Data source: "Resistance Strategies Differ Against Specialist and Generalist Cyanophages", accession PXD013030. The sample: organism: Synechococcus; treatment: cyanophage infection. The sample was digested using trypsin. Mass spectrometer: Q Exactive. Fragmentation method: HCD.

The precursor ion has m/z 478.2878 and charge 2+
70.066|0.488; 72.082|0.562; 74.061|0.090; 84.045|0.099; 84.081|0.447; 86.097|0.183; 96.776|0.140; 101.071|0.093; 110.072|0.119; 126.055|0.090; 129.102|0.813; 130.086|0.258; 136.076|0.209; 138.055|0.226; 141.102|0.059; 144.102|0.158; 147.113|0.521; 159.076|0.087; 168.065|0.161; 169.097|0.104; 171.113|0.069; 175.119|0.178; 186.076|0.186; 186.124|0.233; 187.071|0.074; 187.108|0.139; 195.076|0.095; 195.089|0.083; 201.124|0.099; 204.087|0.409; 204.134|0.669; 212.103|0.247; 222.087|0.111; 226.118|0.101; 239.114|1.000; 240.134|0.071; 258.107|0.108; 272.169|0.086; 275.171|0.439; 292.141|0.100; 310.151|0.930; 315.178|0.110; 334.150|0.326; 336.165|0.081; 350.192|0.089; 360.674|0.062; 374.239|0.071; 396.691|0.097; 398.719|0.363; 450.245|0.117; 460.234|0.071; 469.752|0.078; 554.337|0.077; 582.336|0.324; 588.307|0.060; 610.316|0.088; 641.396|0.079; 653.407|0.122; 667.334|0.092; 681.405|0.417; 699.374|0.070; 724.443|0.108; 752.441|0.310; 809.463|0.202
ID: ASRPAVVAGK (prob. 99%)
Mods: none
Chemical formula: C41H74N14O12
Theoretical neutral mass: 954.5611 Da
Precursor error: -0.0 ppm
Matched intensity: 47%
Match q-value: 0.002
Observed mass: 954.561 Da
Peptide ends: one end was not made by the enzyme
Fragment matches:
- 70.066: Imm-P
- 72.082: Imm-V
- 84.081: Imm-K-NH3
- 129.102: y1-H2O
- 130.086: y1-NH3
- 147.113: y1
- 159.076: b2
- 186.124: y2-H2O
- 187.108: y2-NH3
- 204.134: y2
- 275.171: y3
- 315.178: b3
- 374.239: y4
- 554.337: a6
- 582.336: b6
- 641.396: y7
- 653.407: a7
- 681.405: b7
- 724.443: a8
- 752.441: b8
- 809.463: b9